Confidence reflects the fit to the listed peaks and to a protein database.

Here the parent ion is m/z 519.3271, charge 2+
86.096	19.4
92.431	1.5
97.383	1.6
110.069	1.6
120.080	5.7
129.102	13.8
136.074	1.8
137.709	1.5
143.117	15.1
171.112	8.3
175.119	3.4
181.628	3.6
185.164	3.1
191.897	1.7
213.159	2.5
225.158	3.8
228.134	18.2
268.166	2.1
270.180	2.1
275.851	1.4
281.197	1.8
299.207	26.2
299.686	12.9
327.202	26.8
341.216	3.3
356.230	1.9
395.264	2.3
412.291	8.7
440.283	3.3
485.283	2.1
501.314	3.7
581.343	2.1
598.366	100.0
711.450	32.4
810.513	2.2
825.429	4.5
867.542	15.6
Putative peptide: GLGVIPGIVGR - 0.99
Mods: none
What each peak is: 86.096 [Imm-L/I]; 143.117 [a2]; 171.112 [b2]; 175.119 [y1]; 185.164 [VI-CO internal]; 213.159 [VI internal]; 228.134 [b3]; 268.166 [IPG internal]; 270.180 [LGV internal]; 299.207 [a4]; 299.686 [y6++]; 327.202 [b4]; 356.230 [y7++]; 412.291 [a5]; 440.283 [b5]; 501.314 [y5]; 581.343 [y6-NH3]; 598.366 [y6]; 711.450 [y7]; 810.513 [y8]; 867.542 [y9]

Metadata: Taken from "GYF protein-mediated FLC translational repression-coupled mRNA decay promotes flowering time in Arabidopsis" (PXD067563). Sample species: Arabidopsis thaliana. Experimental condition: material: seedlings; time: 1 week old; genotype: wild type; treatment: GFP-Trap pull-down; extract: GFP-Trap immunoprecipitate, on-bead digest. Protein digestion was performed with trypsin. Peptides were fragmented with HCD and the spectra were recorded on Orbitrap Eclipse.